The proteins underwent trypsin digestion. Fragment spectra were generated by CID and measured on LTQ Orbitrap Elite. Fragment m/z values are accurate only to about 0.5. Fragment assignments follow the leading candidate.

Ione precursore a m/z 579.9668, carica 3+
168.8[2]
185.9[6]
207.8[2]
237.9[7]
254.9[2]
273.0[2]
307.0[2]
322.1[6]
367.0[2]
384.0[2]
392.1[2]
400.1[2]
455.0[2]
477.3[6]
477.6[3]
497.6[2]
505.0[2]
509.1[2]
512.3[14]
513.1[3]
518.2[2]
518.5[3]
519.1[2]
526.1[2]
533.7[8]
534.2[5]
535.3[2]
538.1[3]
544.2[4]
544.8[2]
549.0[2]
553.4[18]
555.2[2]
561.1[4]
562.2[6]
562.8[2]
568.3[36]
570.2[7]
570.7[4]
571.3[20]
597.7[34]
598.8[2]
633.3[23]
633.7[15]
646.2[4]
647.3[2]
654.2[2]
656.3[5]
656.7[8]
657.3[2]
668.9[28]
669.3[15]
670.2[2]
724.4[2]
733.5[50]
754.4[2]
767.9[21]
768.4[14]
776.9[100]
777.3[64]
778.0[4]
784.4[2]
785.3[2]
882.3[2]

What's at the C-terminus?
R, arginine.

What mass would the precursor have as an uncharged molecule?
1736.879 Da, calculated as (m/z − 1.00728) × 3.

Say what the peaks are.
y6+ 646.2, y9++ +GLH 477.3, y10++ +L 533.7, y12++ +GA 597.7, y13++ +A 633.3, y14++ +A 668.9, y15++ +E 733.5, y16++ +S 776.9, b6+ 544.2, y16-H2O++ 767.9, y16-H2O+++ 512.3, y6+ 13C 647.3

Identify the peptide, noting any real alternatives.
GQSEAAGALGLHPSSVTR (high, 99%)

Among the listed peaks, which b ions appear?
b6.